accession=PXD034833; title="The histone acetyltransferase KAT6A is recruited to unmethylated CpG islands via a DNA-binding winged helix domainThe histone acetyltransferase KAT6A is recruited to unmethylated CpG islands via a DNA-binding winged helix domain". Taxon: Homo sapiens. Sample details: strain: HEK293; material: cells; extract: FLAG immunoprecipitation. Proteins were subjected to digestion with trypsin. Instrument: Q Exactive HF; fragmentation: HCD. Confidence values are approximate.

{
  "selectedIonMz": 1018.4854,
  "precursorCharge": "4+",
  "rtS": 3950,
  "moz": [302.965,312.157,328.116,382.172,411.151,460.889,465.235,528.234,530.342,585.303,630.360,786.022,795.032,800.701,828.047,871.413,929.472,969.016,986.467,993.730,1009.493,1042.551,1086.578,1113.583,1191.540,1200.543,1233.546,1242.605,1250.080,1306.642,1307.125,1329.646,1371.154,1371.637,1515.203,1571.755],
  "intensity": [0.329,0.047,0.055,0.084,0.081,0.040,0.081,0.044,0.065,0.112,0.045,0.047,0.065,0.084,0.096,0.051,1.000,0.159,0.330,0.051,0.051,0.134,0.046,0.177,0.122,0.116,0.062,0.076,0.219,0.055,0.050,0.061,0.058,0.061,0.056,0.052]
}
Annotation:
929.472  y_9
986.467  b_20^2
1250.080  b_25^2
1113.583  y_11
1042.551  y_10
1191.540  b_24-H2O^2
1200.543  b_24^2
800.701  b_24^3
465.235  y_9^2
1329.646  y_13
1371.154  b_27^2
328.116  internal-PDD
1306.642  b_26^2
871.413  b_26^3
630.360  y_6
528.234  internal-PDDTV
Proposed sequence: TEAGAETRSPGKAEAESDALPDDTVIESEALPSDIAAEAR as its M+1 isotope, probability 30% or other, probability 70%
Measured neutral mass: 4069.912 Da (M+1 peak)